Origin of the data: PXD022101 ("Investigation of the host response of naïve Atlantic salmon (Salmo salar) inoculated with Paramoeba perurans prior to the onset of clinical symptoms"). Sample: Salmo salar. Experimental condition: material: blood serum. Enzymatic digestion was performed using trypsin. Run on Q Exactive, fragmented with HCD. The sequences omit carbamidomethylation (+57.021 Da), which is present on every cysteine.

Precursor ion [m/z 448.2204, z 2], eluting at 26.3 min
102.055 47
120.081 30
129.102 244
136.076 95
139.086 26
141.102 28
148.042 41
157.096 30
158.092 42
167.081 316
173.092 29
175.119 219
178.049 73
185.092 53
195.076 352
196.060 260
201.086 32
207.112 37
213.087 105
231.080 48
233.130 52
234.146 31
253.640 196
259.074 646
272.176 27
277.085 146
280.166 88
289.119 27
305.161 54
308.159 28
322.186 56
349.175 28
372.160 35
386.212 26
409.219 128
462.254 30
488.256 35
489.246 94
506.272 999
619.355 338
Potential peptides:
- EM(ox)LPSFR: 0.99
Calculated monoisotopic mass: 894.4269 Da | Intensity explained: 68% | Cleavages seen: 5 of 6 | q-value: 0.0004
What each peak is: 506.27 is y4, 259.07 is b2-H2O, 619.36 is y5, 167.08 is internal PS-H2O, 175.12 is y1, 253.64 is y4(2+), 277.09 is b2, 409.22 is y3, 213.09 is b2-CH4SO, 489.25 is y4-NH3, 322.19 is y2, 305.16 is y2-NH3, 185.09 is internal PS, 102.06 is a1, 158.09 is y1-NH3, 372.16 is b3-H2O, 120.08 is imm. F, 157.10 is internal PS-CO